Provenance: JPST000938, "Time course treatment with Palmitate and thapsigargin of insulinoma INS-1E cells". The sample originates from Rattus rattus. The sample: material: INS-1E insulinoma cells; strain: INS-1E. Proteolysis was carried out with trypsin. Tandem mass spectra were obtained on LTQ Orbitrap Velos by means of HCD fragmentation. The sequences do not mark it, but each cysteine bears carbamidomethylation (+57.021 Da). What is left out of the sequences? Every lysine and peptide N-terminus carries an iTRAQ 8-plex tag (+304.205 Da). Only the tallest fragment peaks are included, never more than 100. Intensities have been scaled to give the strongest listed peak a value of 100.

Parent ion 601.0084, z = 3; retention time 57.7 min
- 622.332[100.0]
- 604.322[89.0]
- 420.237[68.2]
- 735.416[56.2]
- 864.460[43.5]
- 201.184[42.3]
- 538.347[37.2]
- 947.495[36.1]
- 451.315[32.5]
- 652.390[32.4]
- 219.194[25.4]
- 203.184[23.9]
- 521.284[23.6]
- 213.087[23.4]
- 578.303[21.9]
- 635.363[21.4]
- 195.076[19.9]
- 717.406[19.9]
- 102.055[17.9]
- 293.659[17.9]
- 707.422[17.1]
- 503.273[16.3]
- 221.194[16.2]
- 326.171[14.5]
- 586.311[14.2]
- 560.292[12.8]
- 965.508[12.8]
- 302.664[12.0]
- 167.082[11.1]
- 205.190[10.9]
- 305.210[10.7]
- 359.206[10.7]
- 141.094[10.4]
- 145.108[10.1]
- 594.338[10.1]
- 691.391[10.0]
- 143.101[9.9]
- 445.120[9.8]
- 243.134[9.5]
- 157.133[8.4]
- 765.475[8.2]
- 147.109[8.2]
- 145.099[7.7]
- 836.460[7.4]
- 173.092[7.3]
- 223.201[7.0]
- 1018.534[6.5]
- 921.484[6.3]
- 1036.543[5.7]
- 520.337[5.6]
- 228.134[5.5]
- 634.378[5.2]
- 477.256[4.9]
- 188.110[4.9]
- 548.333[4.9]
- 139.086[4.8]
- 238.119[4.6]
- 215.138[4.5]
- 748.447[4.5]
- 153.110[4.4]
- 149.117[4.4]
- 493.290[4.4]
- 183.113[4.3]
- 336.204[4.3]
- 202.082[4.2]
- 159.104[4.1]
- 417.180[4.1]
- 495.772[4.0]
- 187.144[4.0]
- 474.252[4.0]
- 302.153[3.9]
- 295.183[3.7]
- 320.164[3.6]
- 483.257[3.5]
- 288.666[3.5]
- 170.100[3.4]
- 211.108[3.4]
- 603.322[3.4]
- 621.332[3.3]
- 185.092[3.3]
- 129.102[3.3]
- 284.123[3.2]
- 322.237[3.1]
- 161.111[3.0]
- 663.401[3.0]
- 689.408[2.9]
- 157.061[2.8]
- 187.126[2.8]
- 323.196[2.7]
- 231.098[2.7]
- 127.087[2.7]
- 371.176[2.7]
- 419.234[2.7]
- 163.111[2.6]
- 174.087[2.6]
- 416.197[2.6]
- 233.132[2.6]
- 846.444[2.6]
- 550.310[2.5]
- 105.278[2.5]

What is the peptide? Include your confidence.
* DTTLETALNSK	0.99

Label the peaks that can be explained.
imm(E) = 102.055, int. TA-CO = 145.099, int. TA = 173.092, int. NS-CO = 174.087, int. TL-CO = 187.144, int. NS = 202.082, int. ET-H2O = 213.087, int. TL = 215.138, int. LN = 228.134, int. ET = 231.098, int. LE = 243.134, whole tag = 305.210, b1 = 420.237, y1 = 451.315, a2 = 493.290, b2-H2O = 503.273, y2-H2O = 520.337, b2 = 521.284, y2 = 538.347, a3 = 594.338, b3-H2O = 604.322, b3 = 622.332, y3-H2O = 634.378, y3-NH3 = 635.363, y3 = 652.390, y10 2+ = 691.391, a4 = 707.422, b4-H2O = 717.406, b4 = 735.416, y4-NH3 = 748.447, y4 = 765.475, a5 = 836.460, b5-H2O = 846.444, b5 = 864.460, b6-H2O = 947.495, b6 = 965.508, b7-H2O = 1018.534, b7 = 1036.543

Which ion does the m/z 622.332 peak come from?
m/z 622.332 is identified as b3, representing the first 3 residues (DTT), charge 1+.